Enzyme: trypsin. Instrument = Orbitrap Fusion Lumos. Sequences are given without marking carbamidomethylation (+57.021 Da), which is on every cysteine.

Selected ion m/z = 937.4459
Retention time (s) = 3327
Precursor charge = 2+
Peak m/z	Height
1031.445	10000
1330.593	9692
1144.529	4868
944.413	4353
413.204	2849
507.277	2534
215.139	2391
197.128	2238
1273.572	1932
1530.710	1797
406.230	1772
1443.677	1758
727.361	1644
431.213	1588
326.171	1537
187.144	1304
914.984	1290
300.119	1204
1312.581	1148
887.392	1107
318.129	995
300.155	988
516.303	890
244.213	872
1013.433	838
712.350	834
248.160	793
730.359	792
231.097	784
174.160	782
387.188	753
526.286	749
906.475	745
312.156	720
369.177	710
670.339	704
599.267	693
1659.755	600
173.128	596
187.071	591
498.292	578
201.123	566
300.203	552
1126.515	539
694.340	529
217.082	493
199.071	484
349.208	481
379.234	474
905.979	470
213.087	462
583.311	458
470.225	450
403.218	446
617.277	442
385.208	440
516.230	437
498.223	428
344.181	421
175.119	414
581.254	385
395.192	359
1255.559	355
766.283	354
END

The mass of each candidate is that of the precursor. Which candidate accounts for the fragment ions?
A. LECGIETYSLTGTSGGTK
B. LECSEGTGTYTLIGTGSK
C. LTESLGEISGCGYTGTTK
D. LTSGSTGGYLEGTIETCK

Candidate C, LTESLGEISGCGYTGTTK.

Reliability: 99%
Peak assignments: 173.13 (SL-CO internal), 187.07 (GE internal), 187.14 (a2), 197.13 (b2-H2O), 199.07 (ES-H2O internal), 201.12 (SL internal), 213.09 (TE-H2O internal), 215.14 (b2), 217.08 (ES internal), 231.10 (TE internal), 248.16 (y2), 300.12 (TES-H2O internal), 300.16 (LGE internal), 318.13 (TES internal), 326.17 (b3-H2O), 344.18 (b3), 349.21 (y3), 387.19 (ESLG internal), 403.22 (a4), 406.23 (y4), 413.20 (b4-H2O), 431.21 (b4), 507.28 (y5), 516.23 (y10++), 526.29 (b5-H2O), 583.31 (b6-H2O), 670.34 (y6), 712.35 (b7-H2O), 727.36 (y7), 730.36 (b7), 887.39 (y8), 944.41 (y9), 1013.43 (y10-H2O), 1031.45 (y10), 1126.52 (y11-H2O), 1144.53 (y11), 1255.56 (y12-H2O), 1273.57 (y12), 1312.58 (y13-H2O), 1330.59 (y13), 1443.68 (y14), 1530.71 (y15), 1659.76 (y16)